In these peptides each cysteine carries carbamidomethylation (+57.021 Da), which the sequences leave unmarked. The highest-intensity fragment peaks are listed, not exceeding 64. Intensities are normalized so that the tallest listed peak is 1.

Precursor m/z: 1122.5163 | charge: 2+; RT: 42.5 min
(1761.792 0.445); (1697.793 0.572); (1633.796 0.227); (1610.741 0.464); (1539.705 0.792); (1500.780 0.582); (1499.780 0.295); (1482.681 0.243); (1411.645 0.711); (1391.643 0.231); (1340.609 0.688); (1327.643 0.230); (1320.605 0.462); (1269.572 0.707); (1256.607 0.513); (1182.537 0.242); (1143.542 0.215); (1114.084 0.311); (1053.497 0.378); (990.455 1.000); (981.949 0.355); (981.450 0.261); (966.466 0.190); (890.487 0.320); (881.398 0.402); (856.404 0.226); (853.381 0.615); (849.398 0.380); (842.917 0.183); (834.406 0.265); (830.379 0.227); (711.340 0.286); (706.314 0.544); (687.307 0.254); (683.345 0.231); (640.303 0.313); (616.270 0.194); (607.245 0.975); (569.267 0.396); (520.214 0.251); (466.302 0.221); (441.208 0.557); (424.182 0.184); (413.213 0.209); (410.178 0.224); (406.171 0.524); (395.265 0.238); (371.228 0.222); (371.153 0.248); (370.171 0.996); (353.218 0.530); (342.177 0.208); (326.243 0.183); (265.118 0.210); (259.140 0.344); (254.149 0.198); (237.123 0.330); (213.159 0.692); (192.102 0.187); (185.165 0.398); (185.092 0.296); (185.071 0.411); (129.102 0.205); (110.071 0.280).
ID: YTPSGQAGAAASESLFVSNH(ox)AY
Reliability: medium, 70%
Other candidates: other - very low, 30%
Fragment annotation: y3 = 406.171, y4 = 520.214, y5 = 607.245, y6 = 706.314, y7 = 853.381, y8 = 966.466, y9 = 1053.497, y10 = 1182.537, y11 = 1269.572, y12 = 1340.609, y13 = 1411.645, y14 = 1482.681, y15 = 1539.705, y16 = 1610.741, y20++ = 990.455, b2 = 265.118, b15 = 1391.643, y20-H2O++ = 981.450, y20-NH3++ = 981.949, b6-H2O = 616.270, b7-H2O = 687.307, a2 = 237.123, internal-PS = 185.092, internal-PSGQ = 370.171, internal-PSGQA = 441.208, imm. H = 110.071

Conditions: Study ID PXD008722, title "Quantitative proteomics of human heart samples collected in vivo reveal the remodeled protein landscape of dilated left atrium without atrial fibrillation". Organism: Homo sapiens. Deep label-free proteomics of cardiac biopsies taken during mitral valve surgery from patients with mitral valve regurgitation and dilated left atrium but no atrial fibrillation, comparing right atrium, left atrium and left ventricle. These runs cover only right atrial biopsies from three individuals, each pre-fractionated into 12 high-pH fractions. The sample: material: right atrium biopsy; clinical group: mitral valve regurgitation; fraction: 1. The enzyme used for digestion was trypsin. MS instrument: Q Exactive | fragmentation: HCD.